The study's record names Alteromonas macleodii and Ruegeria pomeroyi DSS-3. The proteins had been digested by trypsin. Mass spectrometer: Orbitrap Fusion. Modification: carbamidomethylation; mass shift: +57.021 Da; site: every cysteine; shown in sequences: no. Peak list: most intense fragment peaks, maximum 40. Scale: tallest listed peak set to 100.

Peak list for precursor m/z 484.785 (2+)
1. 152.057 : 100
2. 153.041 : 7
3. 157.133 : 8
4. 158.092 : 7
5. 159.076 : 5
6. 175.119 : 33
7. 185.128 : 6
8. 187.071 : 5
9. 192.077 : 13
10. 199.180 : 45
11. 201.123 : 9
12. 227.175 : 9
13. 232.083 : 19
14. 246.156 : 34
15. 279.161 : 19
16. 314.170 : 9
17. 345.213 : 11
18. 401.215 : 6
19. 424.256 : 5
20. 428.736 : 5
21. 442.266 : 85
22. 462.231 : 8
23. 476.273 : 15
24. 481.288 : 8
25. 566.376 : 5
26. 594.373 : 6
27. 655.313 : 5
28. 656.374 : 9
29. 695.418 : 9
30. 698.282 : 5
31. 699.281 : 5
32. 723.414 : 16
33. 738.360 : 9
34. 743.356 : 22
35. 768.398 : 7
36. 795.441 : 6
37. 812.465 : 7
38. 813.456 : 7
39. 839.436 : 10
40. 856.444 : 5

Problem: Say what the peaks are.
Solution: {"y1": 175.119, "y2": 246.156, "y6": 656.374, "y8": 812.465, "b5": 481.288, "b6": 594.373, "b7": 723.414, "y1-17": 158.092, "y8-17": 795.441, "a6": 566.376, "a7": 695.418, "parent-17^2+": 476.273, "internal-AIE": 314.170}

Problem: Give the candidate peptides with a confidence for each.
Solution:
1. RGVPAIEAR 0.99
Further peaks fit a co-eluting peptide: LIEGDPPTK, 2+, precursor 485.27. Ions: b2 227.175, y3 345.213, y4 442.266, y7 743.356, y8 856.444